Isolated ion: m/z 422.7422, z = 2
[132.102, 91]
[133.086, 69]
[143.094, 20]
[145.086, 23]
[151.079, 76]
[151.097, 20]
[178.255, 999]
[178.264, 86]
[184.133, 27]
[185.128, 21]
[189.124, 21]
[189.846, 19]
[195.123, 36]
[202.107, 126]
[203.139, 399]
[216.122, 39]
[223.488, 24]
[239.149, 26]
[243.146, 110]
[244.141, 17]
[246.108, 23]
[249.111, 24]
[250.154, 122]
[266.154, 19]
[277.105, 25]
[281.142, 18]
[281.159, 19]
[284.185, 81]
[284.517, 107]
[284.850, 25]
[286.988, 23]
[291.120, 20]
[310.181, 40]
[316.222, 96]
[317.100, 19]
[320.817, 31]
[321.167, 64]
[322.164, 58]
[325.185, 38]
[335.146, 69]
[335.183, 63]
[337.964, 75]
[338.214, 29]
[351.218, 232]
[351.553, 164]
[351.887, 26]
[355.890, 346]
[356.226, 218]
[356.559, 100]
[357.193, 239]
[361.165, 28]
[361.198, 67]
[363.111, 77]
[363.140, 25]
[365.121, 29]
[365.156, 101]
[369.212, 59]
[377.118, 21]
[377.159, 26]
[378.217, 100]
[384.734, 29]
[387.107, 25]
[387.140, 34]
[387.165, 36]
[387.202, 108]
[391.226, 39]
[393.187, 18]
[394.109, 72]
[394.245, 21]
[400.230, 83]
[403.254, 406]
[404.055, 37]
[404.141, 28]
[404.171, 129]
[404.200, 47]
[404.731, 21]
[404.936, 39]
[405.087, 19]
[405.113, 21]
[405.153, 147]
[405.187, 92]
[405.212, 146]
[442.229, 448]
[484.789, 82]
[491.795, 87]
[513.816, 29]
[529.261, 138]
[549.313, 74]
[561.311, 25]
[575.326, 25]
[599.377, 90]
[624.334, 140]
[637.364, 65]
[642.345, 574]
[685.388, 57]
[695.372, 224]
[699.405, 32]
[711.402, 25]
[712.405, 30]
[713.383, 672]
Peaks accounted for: 132.102 = y1 +L, 203.139 = y2 +A, 316.222 = y3 +I, 403.254 = y4 +S, 599.377 = y6 +PV, 246.108 = b3 +TGS, 442.229 = b5 +PV, 529.261 = b6 +S, 642.345 = b7 +I, 713.383 = b8 +A, 185.128 = y2-H2O, 624.334 = b7-H2O, 695.372 = b8-H2O, 685.388 = a8
Candidate peptides:
* TGSPVSIAL, fairly confident
Formula: C37H65N9O13
Share of listed intensity explained: 35%
Bond coverage: 5 of 8
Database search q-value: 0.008
Observed mass: 843.470 Da

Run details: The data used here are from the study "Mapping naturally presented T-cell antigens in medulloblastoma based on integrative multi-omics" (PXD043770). The specimen is from Homo sapiens. Experimental condition: material: brain tumor tissue; clinical group: medulloblastoma; extract: HLA class I immunoprecipitation (W6/32). Digestion: none; peptides measured without protease treatment. The measurements used Orbitrap Fusion Lumos as the mass spectrometer and CID for fragmentation.